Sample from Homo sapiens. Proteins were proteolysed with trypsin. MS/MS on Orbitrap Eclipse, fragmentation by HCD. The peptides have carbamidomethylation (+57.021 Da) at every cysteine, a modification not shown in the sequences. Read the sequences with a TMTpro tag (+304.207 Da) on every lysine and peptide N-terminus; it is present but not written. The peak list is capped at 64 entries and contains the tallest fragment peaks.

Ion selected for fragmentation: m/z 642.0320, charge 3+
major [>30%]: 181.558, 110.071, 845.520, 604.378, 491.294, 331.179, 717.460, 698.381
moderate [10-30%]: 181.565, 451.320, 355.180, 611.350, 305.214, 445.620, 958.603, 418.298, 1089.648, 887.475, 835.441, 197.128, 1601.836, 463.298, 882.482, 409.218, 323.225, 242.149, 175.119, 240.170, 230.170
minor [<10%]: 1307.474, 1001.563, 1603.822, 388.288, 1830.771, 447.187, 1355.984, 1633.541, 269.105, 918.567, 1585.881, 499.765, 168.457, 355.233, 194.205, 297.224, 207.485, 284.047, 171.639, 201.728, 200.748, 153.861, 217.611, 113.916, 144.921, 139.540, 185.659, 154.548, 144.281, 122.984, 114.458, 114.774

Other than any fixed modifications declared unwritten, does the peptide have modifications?
No reportable modification.

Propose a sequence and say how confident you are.
WILQLMHSCK
Reliability: almost certain, 99%
Next best: none in contention

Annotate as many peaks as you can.
110.071 immonium H, 305.214 cleaved tag, 355.233 internal ILQ, 409.218 y4-H2O++, 451.320 y1+, 463.298 a1+, 491.294 b1+, 604.378 b2+, 611.350 y2+, 698.381 y3+, 717.460 b3+, 835.441 y4+, 845.520 b4+, 958.603 b5+, 1089.648 b6+